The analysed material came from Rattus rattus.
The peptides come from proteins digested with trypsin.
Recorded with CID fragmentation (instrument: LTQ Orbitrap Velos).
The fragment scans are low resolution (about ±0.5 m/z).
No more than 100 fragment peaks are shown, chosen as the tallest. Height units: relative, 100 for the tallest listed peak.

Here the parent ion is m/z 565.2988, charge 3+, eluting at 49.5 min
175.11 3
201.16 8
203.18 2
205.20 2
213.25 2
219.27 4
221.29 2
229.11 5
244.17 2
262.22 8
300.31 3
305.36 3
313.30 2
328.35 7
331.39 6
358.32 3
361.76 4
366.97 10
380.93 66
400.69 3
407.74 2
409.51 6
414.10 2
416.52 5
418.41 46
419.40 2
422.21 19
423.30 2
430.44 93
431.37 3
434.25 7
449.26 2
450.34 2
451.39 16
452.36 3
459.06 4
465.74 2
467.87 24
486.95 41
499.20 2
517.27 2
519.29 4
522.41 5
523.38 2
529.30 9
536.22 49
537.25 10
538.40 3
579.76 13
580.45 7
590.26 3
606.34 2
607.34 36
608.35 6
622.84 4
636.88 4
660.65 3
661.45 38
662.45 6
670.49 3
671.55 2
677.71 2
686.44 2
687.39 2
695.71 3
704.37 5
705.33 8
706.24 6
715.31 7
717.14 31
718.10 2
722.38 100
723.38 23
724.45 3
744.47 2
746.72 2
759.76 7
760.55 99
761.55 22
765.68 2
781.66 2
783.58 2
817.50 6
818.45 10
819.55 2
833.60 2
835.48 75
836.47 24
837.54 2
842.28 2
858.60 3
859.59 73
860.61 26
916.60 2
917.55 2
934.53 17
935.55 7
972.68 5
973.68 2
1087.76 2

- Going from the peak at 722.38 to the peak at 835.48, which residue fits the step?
  Measured gap 113.10 versus residue mass 113.08: a match to leucine or isoleucine (L/I).

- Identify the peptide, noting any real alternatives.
  [iTRAQ8plex]-IENVVLDANC[Carbamidomethyl]SR [confident, 99%]

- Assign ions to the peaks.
  - y1, 175.11
- y2-H2O, 244.17
- y2, 262.22
- y6^2+, 361.76
- b4^2+, 380.93
- b1 or y7^2+, 418.41
- y3, 422.21
- y3 isotope, 423.30
- b5^2+, 430.44
- y8^2+, 467.87
- b6^2+, 486.95
- y4, 536.22
- y4 isotope, 537.25
- b8^2+, 579.76
- y5, 607.34
- y5 isotope, 608.35
- b3, 661.45
- b3 isotope, 662.45
- y6-H2O, 704.37
- y6-NH3, 705.33
- b10^2+, 717.14
- y6, 722.38
- y6 isotope, 723.38
- b4 or b11^2+, 760.55
- y7-NH3, 818.45
- y7-NH3 isotope, 819.55
- y7, 835.48
- y7 isotope, 836.47
- b5, 859.59
- b5 isotope, 860.61
- y8, 934.53
- y8 isotope, 935.55
- b6, 972.68
- b6 isotope, 973.68
- b7, 1087.76